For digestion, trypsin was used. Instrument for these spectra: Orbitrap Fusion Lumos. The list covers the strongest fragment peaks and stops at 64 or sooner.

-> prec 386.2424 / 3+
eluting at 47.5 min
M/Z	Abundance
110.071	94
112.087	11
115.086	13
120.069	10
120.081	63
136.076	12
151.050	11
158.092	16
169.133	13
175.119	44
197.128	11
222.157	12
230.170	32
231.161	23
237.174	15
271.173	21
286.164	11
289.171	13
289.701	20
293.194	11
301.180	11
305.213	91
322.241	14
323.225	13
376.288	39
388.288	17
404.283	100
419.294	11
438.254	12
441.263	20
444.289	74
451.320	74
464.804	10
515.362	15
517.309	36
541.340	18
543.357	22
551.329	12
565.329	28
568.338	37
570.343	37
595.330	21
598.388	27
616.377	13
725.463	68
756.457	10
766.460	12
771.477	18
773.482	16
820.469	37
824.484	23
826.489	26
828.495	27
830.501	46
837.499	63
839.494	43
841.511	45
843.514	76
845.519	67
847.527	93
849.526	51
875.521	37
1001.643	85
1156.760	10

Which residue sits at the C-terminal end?
Arginine (R)

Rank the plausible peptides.
[+304.2071]-VHVAASLR (0.95)

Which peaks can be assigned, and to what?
[(110.071, "H immonium"), (112.087, "R-NH3 immonium"), (158.092, "y1-NH3"), (175.119, "y1"), (271.173, "b2^2"), (305.213, "cleaved tag"), (376.288, "a1"), (404.283, "b1"), (517.309, "y5"), (541.340, "b2"), (616.377, "y6")]

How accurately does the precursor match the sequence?
The error is +0.4 ppm, given a calculated m/z of 386.2422.

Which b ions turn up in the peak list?
b1 and b2.

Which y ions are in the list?
y1, y5 and y6.

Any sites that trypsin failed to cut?
No missed cleavages.